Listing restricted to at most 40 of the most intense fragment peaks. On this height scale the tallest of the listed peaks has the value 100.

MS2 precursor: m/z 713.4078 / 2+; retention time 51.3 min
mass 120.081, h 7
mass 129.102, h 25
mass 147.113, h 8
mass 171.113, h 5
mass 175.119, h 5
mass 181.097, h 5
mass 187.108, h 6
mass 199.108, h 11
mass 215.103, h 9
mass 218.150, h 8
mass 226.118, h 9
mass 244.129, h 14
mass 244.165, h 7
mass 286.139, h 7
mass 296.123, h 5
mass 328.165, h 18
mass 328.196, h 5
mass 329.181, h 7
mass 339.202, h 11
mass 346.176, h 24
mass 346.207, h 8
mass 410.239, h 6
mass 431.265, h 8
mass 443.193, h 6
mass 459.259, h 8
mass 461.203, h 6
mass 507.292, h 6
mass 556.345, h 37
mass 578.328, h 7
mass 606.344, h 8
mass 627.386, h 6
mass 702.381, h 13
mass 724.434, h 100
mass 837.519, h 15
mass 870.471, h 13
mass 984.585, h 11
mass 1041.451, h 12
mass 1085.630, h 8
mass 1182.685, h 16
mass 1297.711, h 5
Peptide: KDPTFIPAPIQAK, secure
Modifications: none; Theoretical neutral mass: 1424.8028 Da; Intensity explained: 85%; Backbone bonds with an ion: 11 of 12; From protein: Angiotensinogen (AGT, P01019); Residues: 54-66; Order taken from the database: P9-I10
Interpreted peaks: 147.113: y1+, 218.150: y2+, 346.207: y3+, 556.345: y5+, 627.386: y6+, 724.434: y7+, 837.519: y8+, 984.585: y9+, 1085.630: y10+, 1182.685: y11+, 1297.711: y12+, 244.129: b2+, 702.381: b6+, 870.471: b8+, 129.102: y1-H2O+, 328.196: y3-H2O+, 329.181: y3-NH3+, 226.118: b2-H2O+, 171.113: PT-CO internal, 181.097: PT-H2O internal, 199.108: PT internal, 328.165: PTF-H2O internal, 339.202: PIQ internal, 346.176: PTF internal, 410.239: APIQ internal, 459.259: PTFI internal, 461.203: DPTF internal, 507.292: PAPIQ internal, 578.328: PAPIQA internal, 120.081: F immonium

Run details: This sample is of Homo sapiens origin. Experimental condition: clinical group: histologically normal; time: fetal; material: gut; extract: basic reversed-phase peptide fractionation; method: basic reversed-phase fractionation, LTQ Orbitrap Elite; fraction: 11. The fragmentation method was HCD.